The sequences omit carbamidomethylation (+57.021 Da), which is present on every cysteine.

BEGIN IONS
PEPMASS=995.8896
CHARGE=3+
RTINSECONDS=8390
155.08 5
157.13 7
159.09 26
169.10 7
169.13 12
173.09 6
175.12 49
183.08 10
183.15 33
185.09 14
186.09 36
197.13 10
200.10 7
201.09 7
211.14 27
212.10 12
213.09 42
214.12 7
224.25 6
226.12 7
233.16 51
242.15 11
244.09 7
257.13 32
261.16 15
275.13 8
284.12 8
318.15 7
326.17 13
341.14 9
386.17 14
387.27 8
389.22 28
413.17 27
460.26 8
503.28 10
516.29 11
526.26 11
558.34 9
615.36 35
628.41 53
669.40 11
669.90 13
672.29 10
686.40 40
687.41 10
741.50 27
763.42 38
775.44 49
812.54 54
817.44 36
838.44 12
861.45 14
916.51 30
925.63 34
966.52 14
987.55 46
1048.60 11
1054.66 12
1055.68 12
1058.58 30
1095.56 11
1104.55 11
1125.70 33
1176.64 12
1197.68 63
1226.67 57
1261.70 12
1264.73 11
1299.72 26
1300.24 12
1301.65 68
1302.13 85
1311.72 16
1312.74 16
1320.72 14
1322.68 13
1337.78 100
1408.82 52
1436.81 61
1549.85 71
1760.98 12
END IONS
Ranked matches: {"FLQAFRPPTPAPLPDPDAELALGALLVR": "99%"}
Modified residues: none; Molecular formula: C140H221N35O37; Monoisotopic mass: 2984.6488 Da; Mass error: -0.6 ppm; Intensity explained: 56%; Bonds covered: 16 of 27; Taxon: Ruegeria pomeroyi
Annotated peaks: 169.10 is internal PA, 173.09 is internal AE-CO, 175.12 is y1+, 183.08 is internal AE-H2O, 183.15 is internal PL-CO, 185.09 is internal PD-CO, 200.10 is internal QA, 201.09 is internal AE, 211.14 is internal PL, 213.09 is internal PD, 233.16 is a2+, 242.15 is internal LQ, 261.16 is b2+, 284.12 is internal PDA, 326.17 is internal LPD, 387.27 is y3+, 389.22 is b3+, 413.17 is internal PDAE, 460.26 is b4+, 526.26 is internal PDAEL, 628.41 is y6+, 669.40 is y13++, 669.90 is y13++ 13C, 741.50 is y7+, 763.42 is b6+, 775.44 is y15++, 812.54 is y8+, 925.63 is y9+, 966.52 is b18++, 1054.66 is y10+, 1058.58 is b9+, 1125.70 is y11+, 1226.67 is b11+, 1337.78 is y13+, 1408.82 is a13+, 1436.81 is b13+, 1549.85 is y15+

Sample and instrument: Species in the dataset: Alteromonas macleodii and Ruegeria pomeroyi DSS-3. Sample details: strain: DSS-3; material: cells; medium: acetate. Digest: trypsin. The mass spectrometer was Orbitrap Fusion.